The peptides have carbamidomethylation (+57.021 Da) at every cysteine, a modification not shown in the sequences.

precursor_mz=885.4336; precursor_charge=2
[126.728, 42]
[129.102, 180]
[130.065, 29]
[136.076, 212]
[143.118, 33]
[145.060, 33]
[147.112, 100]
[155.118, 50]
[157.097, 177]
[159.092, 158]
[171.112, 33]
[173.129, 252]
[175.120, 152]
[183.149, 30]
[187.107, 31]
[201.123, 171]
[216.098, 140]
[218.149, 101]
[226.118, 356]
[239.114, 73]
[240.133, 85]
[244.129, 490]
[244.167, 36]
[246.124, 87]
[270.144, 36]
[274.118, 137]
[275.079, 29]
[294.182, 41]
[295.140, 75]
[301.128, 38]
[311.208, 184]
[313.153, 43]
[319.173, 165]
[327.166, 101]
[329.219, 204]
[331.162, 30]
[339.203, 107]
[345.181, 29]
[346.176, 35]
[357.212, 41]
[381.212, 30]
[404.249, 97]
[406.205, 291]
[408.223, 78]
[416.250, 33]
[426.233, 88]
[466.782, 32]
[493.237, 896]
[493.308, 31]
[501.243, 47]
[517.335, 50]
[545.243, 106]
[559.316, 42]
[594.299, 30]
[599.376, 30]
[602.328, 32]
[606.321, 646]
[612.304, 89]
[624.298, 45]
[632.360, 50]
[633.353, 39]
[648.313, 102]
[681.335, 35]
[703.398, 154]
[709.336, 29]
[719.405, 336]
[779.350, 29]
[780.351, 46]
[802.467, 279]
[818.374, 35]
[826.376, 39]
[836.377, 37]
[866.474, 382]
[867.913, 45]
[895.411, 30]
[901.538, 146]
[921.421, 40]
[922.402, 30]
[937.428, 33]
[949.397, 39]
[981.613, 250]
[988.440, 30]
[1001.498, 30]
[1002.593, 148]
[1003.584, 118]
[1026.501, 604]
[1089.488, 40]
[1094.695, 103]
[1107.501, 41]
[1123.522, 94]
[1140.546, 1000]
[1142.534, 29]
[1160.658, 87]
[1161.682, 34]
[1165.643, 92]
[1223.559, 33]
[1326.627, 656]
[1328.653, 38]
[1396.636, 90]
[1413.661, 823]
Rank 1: VGSLSWNCFLLSSGSR, 0.99
Modified residues: only the fixed ones
Elemental formula: C77H120N22O24S
Theoretical neutral mass: 1768.8567 Da
Bonds covered: 13 of 15
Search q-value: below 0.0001
Protein: CDC20/Fizzy WD40 domain-containing protein (NEMVEDRAFT_v1g137394, A7SY11)
Location: 290-305
Taxon: Nematostella vectensis
Order not shown by the fragments: V1-G2, G14-S15
Matched peaks: 175.120 = y1 +R, 319.173 = y3 +GS, 406.205 = y4 +S, 493.237 = y5 +S, 606.321 = y6 +L, 719.405 = y7 +L, 866.474 = y8 +F, 1026.501 = y9 +C, 1140.546 = y10 +N, 1326.627 = y11 +W, 1413.661 = y12 +S, 157.097 = b2 +VG, 244.129 = b3 +S, 357.212 = b4 +L, 1123.522 = y10-NH3, 1396.636 = y12-NH3, 226.118 = b3-H2O, 339.203 = b4-H2O, 426.233 = b5-H2O, 129.102 = a2, 329.219 = a4, 145.060 = int. GS, 173.129 = int. SL-CO, 201.123 = int. SL, 246.124 = int. SW-CO, 274.118 = int. SW, 275.079 = int. NC, 301.128 = int. WN, 501.243 = int. LSWN, 159.092 = immonium W

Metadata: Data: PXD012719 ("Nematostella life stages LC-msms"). Species of origin: Nematostella vectensis. Digest: trypsin. Instrument = Q Exactive; fragmentation = HCD.